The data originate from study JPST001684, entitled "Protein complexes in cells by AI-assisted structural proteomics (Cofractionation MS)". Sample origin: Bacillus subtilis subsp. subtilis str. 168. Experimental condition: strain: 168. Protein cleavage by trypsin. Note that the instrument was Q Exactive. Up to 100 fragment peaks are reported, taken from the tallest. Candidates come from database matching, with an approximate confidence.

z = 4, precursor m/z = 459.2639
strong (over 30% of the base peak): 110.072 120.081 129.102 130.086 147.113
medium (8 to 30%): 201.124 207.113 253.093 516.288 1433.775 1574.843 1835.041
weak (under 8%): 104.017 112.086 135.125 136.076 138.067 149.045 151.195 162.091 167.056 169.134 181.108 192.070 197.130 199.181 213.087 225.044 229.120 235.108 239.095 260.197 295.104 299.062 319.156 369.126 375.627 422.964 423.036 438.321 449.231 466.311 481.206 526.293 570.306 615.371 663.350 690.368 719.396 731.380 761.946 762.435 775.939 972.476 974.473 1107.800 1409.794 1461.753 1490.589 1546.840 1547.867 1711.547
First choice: HDLDRLFPDRPVLLK
Estimated probability: 0.99
Could also be: nothing close
Chemical formula: C84H136N24O22 | Calculated mass: 1833.0261 Da | Error: +0.2 ppm | Bond coverage: 7 of 14 | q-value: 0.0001 | Source protein: Putative amidohydrolase YtcJ (ytcJ, O34355) | Neutral mass: 1833.026 Da | Order not shown by the fragments: H1-D2, L3-D4, L6-F7, P8-V12
Assigned peaks:
ion	m/z
Imm-H	110.072
Imm-R-NH3	112.086
Imm-F	120.081
y1-H2O	129.102
y1-NH3	130.086
y1	147.113
internal PV-CO	169.134
internal PV	197.130
internal DL-CO	201.124
internal PD	213.087
internal DL	229.120
b2	253.093
y2	260.197
b5^2	319.156
b7^2	449.231
internal RPVL	466.311
b4	481.206
b12^2	731.380
b12	1461.753
a13	1546.840
b13	1574.843